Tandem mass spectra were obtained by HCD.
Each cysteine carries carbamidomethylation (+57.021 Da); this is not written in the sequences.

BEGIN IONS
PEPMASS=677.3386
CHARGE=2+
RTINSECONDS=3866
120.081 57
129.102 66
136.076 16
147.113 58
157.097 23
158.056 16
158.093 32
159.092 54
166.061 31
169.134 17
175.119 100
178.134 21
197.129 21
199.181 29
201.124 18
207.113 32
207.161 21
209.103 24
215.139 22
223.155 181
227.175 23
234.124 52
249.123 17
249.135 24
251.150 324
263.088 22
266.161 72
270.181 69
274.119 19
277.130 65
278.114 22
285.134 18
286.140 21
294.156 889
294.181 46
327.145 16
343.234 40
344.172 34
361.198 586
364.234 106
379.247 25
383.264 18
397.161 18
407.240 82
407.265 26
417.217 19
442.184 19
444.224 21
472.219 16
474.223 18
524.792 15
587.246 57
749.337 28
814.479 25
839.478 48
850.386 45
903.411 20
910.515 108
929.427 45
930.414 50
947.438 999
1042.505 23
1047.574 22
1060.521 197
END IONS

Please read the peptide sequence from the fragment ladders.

Precursor record: m/z 677.3386 | charge 2+ | neutral mass 1352.663 Da.

y ions in order from the C-terminus, measured from water plus a proton (19.018):
y1 175.119: +156.101 = R
y2 361.198: +186.079 = W
y(n) 749.337: +388.139 = an open gap
y(n) 850.386: +101.049 = T
y(n) 947.438: +97.052 = P
y(n) 1060.521: +113.083 = L/I
Gap between the last y ion and the whole peptide (MH+): 293.15 = a gap (could be H + R, in either order)

b series | from N-terminus | start H+ (1.007):
b(n) 157.097: +156.090 = a gap (could be R, or G + V, in either order)
b(n) 294.156: +137.059 = H
b(n) 407.240: +113.084 = L/I

From these steps alone: <156.090>HLPT<388.139>WR. I and L are not distinguished.

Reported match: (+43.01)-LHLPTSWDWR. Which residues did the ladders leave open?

(+43.01)-L weighs 156.090, for the gap of 156.090.
SWD weighs 388.138, for the gap of 388.139.
The peptide's calculated mass is 1352.663 Da.

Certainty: very high, 99%
Assigned peaks: y1 = 175.119, y2 = 361.198, y5 = 749.337, y6 = 850.386, y7 = 947.438, y7^2 = 474.223, y8 = 1060.521, b1 = 157.097, b2 = 294.156, b3 = 407.240, y1-NH3 = 158.093, y2-NH3 = 344.172, y7-H2O = 929.427, y7-NH3 = 930.414, y8-H2O = 1042.505, a1 = 129.102, a2 = 266.161, a3 = 379.247, int HL-CO = 223.155, int HL = 251.150, int SW = 274.119, int PTS = 286.140, int PTSW = 472.219, int PTSWD = 587.246, imm. W = 159.092